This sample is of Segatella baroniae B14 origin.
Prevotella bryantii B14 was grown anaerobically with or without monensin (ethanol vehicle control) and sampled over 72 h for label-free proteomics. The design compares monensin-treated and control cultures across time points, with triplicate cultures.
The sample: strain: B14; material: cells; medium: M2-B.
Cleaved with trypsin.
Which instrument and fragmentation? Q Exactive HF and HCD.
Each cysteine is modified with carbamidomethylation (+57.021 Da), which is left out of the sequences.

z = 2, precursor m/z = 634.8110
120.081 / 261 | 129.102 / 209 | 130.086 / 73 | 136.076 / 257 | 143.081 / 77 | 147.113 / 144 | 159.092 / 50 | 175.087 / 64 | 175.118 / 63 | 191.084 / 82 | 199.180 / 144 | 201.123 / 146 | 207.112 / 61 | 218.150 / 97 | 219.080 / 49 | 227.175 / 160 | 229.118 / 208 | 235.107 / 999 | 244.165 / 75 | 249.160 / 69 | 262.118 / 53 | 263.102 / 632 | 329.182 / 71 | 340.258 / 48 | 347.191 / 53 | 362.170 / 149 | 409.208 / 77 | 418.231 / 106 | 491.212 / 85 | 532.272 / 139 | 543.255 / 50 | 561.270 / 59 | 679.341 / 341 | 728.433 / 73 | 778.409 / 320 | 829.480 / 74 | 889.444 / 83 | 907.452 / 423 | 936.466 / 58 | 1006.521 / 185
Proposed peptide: DFVEVFNAEAK (confidence 99%)
Matched intensity: 75%; Cleavages seen: 9 of 10; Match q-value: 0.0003; From protein: GMP synthase [glutamine-hydrolyzing] (guaA, D8DZI9); Protein's organism: Segatella baroniae; Measured neutral mass: 1267.607 Da; Stretches of unproven order: D1-F2
Assigned peaks: 147.113 [y1], 218.150 [y2], 347.191 [y3], 418.231 [y4], 532.272 [y5], 679.341 [y6], 778.409 [y7], 907.452 [y8], 1006.521 [y9], 263.102 [b2], 362.170 [b3], 491.212 [b4], 129.102 [y1-H2O], 130.086 [y1-NH3], 201.123 [y2-NH3], 329.182 [y3-H2O], 889.444 [y8-H2O], 235.107 [a2], 229.118 [VE internal], 262.118 [FN internal], 120.081 [imm F]